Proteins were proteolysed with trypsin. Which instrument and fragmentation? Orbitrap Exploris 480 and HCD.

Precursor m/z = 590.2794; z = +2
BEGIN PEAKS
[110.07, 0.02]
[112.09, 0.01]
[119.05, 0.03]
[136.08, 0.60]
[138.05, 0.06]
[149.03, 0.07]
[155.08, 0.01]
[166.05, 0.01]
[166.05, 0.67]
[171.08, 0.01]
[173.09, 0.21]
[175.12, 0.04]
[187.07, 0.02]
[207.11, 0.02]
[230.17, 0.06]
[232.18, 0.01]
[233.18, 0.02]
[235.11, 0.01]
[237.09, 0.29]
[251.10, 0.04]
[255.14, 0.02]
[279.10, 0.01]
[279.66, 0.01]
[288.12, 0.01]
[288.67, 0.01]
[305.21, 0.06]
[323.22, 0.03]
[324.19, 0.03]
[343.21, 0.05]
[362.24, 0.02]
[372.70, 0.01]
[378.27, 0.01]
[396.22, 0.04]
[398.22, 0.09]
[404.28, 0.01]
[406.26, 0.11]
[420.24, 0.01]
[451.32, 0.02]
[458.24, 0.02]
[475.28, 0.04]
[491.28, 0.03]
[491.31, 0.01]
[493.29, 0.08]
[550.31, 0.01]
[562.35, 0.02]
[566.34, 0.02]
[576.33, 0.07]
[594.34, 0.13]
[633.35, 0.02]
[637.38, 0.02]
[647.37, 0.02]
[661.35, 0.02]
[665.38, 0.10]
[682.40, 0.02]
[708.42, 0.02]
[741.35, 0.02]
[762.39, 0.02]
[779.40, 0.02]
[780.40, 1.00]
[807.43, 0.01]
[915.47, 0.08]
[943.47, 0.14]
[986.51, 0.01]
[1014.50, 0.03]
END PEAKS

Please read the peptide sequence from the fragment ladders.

The precursor's neutral mass is 1178.544 Da, given m/z 590.2794 and charge 2+.

Starting from a proton (1.007), the b series reads from the N-terminus:
b1 406.26: +405.25 = T with the terminal +304.21
b2 493.29: +87.03 = S
b3 594.34: +101.05 = T
b4 665.38: +71.04 = A
b5 780.40: +115.02 = D
b6 943.47: +163.07 = Y
b7 1014.50: +71.03 = A
From: last b ion; to: whole peptide (MH+ - H2O); difference: 147.04 = M(+15.99)

The match is the peptide [TMTpro]-TSTADYAM[Oxidation]. Its calculated mass is 1178.545 Da.

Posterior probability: 0.99
Peak labels:
ion	m/z
y1	166.05
y2	237.09
b1	406.26
b2	493.29
b3	594.34
b4	665.38
b5	780.40
b6	943.47
b7	1014.50
y2-CH4SO	173.09
b2-H2O	475.28
b3-H2O	576.33
b4-H2O	647.37
b5-H2O	762.39
a1	378.27
a3	566.34
a4	637.38
a6	915.47
a7	986.51
AD internal	187.07
YA-CO internal	207.11
YA internal	235.11
DY-CO internal	251.10
DY internal	279.10
TAD internal	288.12
imm(Y)	136.08
whole tag	305.21